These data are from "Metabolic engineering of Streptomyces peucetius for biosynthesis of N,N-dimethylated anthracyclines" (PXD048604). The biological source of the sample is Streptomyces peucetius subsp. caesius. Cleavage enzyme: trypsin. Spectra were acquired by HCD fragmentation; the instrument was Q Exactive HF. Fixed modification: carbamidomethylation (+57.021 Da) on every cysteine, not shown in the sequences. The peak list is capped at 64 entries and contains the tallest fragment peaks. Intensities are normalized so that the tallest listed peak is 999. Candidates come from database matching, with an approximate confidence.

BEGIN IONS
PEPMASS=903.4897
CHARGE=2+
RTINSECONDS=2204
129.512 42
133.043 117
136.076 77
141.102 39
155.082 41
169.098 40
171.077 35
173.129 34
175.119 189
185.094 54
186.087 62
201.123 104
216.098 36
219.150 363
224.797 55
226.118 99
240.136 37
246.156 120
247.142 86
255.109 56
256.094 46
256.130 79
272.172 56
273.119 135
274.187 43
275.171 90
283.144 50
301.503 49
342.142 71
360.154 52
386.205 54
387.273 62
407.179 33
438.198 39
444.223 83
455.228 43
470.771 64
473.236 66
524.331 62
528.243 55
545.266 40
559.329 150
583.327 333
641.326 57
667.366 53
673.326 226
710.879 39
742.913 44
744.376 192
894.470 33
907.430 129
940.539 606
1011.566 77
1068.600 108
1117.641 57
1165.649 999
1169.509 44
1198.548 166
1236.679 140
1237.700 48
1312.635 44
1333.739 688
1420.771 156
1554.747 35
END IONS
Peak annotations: 175.119 y1; 274.187 y2; 387.273 y3; 524.331 y4; 940.539 y8; 1011.566 y9; 1068.600 y10; 1165.649 y11; 583.327 y11²⁺; 1236.679 y12; 1333.739 y13; 667.366 y13²⁺; 1420.771 y14; 201.123 b2; 386.205 b4; 473.236 b5; 641.326 b7; 240.136 b3-H2O; 455.228 b5-H2O; 173.129 a2; 141.102 PA-CO internal; 155.082 PG internal; 169.098 PA internal; 185.094 SP internal; 186.087 GQ internal; 216.098 QS internal; 226.118 APG internal; 255.109 SGQ-H2O internal; 256.130 SPA internal; 273.119 SGQ internal; 360.154 SGQS internal; 136.076 Y immonium
Best match: LSGQSPAPGAPVGYHLVR - 0.99
PTMs: none | Bonds covered: 12 of 17 | Protein: Type VII secretion integral membrane protein EccD (eccD, A0ABY6IFT0) | Organism: Streptomyces peucetius | Observed mass: 1804.965 Da